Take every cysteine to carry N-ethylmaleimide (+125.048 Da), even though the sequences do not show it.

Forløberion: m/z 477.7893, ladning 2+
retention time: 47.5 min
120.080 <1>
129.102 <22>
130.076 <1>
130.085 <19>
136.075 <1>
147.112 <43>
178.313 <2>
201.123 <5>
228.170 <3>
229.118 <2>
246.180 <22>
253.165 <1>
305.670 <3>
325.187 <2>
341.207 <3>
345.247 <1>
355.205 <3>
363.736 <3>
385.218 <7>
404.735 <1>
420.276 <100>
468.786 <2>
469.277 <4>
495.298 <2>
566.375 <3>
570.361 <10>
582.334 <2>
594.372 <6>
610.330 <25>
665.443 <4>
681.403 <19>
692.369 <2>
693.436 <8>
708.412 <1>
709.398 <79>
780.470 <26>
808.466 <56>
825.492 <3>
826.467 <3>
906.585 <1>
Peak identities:
y1: 147.112
y2: 246.180
y3: 345.247
y6: 570.361
y7(2+): 363.736
y8(2+): 420.276
b2: 229.118
b3: 385.218
b6: 610.330
b6(2+): 305.670
b7: 709.398
b7(2+): 355.205
b8: 808.466
b8(2+): 404.735
y1-18: 129.102
y1-17: 130.085
y2-18: 228.170
b7-17: 692.369
a2: 201.123
a6: 582.334
a7: 681.403
a8: 780.470
prec-18(2+): 468.786
prec-17(2+): 469.277
internal-PGAV: 325.187
Rank 1: DLRPGAVVK
Match probability: 99%
Other candidates: n/a
Mods: none
Molecular formula: C42H75N13O12
Precursor mass error: -1.9 ppm
Observed mass: 953.564 Da
Termini: one end was not made by the enzyme
Residues whose order the peaks leave open: P4-A6

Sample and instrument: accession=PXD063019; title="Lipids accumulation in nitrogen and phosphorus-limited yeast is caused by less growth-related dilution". The study's record names Yarrowia lipolytica and Rhodotorula toruloides. The sample: strain: IFO0880; material: cells; method: label-free data-dependent acquisition, Orbitrap Fusion Lumos. Proteolysis: trypsin. The fragmentation method was HCD.